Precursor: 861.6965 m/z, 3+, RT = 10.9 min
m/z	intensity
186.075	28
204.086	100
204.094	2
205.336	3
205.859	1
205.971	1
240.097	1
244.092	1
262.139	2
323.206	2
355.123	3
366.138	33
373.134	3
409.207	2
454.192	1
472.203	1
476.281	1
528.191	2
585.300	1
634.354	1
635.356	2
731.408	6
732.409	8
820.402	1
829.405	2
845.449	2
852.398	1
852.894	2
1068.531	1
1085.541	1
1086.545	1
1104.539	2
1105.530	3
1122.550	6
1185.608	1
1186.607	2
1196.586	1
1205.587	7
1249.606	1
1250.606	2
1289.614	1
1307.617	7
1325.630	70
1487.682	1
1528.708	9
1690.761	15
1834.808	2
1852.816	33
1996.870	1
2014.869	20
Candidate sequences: not identified

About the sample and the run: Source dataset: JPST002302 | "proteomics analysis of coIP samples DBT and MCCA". Sample source (organism): Mus musculus. Recorded for this sample: genotype: wild type; treatment: anti-DBT antibody pull-down. Peptides were generated by digestion with trypsin. Precursors were fragmented using HCD; instrument: Q Exactive.